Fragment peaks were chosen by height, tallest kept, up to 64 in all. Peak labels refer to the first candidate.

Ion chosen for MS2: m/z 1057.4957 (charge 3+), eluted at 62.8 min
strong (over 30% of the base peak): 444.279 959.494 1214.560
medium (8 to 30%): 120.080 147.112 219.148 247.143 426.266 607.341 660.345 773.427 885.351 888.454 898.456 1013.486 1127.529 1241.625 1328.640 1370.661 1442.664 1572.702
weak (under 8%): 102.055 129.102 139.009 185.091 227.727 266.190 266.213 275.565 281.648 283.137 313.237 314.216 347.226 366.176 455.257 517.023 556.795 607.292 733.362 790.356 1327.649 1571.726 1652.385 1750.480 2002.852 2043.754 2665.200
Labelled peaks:
Imm-E: 102.055
Imm-F: 120.080
y1-H2O: 129.102
y1: 147.112
int(PS): 185.091
a2: 219.148
b2: 247.143
int(PGQ): 283.137
y3: 347.226
int(HID): 366.176
y4-H2O: 426.266
y4: 444.279
y5: 607.341
b5: 660.345
b6: 773.427
b7: 888.454
y7: 898.456
b8: 959.494
y8: 1013.486
y9: 1127.529
y10: 1214.560
b11: 1241.625
y11: 1327.649
b12: 1370.661
y12: 1442.664
y13: 1571.726
Putative peptide: FVIYHIDAPGQETGAEDLSNDYQYPSLK
Estimated confidence: highly likely, 90%
Other contenders: -
PTMs: none
Formula: C143H208N34O48
Monoisotopic mass: 3169.4880 Da
Error: -7.2 ppm
Matched intensity: 76%
Residues the ladder does not order: F1-V2, I3-H5, P9-Q11, T13-A15, Y22-Q23, S26-L27

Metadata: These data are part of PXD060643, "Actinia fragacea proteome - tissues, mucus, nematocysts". Derived from Actinia fragacea. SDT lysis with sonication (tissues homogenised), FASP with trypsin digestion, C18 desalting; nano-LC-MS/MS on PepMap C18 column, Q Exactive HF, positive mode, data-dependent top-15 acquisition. The sample: extract: SDT buffer protein extract, trypsin digest. Digestion protease: trypsin. For these measurements the instrument was Q Exactive HF.